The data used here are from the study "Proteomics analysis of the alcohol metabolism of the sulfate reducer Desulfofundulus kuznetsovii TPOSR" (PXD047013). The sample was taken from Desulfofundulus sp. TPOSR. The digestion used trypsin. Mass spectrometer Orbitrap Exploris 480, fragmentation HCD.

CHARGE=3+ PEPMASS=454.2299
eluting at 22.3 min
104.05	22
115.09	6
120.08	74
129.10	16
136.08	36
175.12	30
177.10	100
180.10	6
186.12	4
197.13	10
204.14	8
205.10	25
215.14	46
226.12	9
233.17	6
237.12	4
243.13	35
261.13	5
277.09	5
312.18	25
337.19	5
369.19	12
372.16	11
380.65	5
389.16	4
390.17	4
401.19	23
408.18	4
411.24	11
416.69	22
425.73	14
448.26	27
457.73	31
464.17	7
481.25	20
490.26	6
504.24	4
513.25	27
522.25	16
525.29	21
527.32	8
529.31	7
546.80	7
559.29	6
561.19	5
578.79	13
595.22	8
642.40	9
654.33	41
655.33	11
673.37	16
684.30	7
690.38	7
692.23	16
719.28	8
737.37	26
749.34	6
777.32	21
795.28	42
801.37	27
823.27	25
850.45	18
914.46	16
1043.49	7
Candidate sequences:
* GFIEIM(+15.99)ENVHR [almost certain, 99%]
PTMs: oxidation on M6; Theoretical neutral mass: 1359.6605 Da; Precursor error: +5.4 ppm; Share of listed intensity explained: 63%; Bond coverage: 9 of 10; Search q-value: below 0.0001; Protein: Acetyltransferase (SAMN02745219_01243, A0A1M6ELP2); Protein positions: 528-538; Precursor neutral mass: 1359.668 Da
Peak assignments: 177.10: a_2, 120.08: imm F, 215.14: internal-IE-CO, 654.33: y_5, 243.13: internal-IE, 457.73: y_7 2+, 175.12: y_1, 513.25: y_8-H2O 2+, 801.37: y_6, 737.37: y_6-CH4SO, 205.10: b_2, 312.18: y_2, 401.19: y_6 2+, 104.05: imm M, 525.29: y_4, 850.45: y_7-CH4SO, 522.25: y_8 2+, 914.46: y_7, 425.73: y_7-CH4SO 2+, 578.79: y_9 2+, 369.19: y_6-CH4SO 2+, 372.16: internal-EIM(+15.99)-H2O, 411.24: y_3, 546.80: y_9-CH4SO 2+, 1043.49: y_8, 490.26: y_8-CH4SO 2+, 261.13: internal-IM(+15.99), 277.09: internal-M(+15.99)E, 390.17: internal-EIM(+15.99)
Apparently also in the isolation window: GKEVLYPQPFGK, charge 3, m/z 454.92; its peaks: 186.12: b_2, 204.14: y_2, 448.26: y_4, 527.32: b_5, 673.37: y_6, 690.38: b_6